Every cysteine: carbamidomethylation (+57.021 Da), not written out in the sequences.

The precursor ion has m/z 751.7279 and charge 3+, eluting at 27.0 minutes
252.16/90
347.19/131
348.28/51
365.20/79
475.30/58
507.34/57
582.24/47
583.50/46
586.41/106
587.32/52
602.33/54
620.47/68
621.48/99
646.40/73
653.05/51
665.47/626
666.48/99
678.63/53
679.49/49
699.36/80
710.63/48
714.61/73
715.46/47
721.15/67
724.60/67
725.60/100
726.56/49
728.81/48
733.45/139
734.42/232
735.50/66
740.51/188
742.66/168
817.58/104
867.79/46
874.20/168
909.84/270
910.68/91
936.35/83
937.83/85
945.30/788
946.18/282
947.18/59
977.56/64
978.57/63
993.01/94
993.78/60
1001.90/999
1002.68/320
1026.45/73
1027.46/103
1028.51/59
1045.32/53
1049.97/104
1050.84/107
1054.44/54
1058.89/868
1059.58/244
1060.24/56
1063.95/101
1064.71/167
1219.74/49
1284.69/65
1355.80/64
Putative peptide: HNIAALNTLNRLSSNNSASQK [secure, 99%]
Explained intensity: 45% | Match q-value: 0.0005 | From protein: Flagellin (hag, P02968) | Residues: 5-25 | Precursor neutral mass: 2252.162 Da | Cleavage: one end was not made by the enzyme | Order not shown by the fragments: T8-N16, S17-K21
Peak annotations: {"252.16": "b2", "347.19": "b3-H2O", "365.20": "b3", "507.34": "b5", "602.33": "b6-H2O", "620.47": "b6", "734.42": "b7", "735.50": "b7 M+1", "867.79": "b16(2+)", "874.20": "y16(2+)", "909.84": "y17(2+)", "937.83": "b18-H2O(2+) or b18-NH3(2+)", "945.30": "y18(2+)", "993.01": "y19-NH3(2+) or y19-H2O(2+)", "1001.90": "y19(2+)", "1058.89": "y20(2+)"}

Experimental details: Sample species: Bacillus subtilis subsp. subtilis str. 168. Sample details: strain: 168 trp+; material: cells (intracellular proteins); extract: Lys-C digest; method: LTQ Orbitrap Elite, CID. MS2 fragmentation method: CID. Fragment tolerance: 0.5 m/z.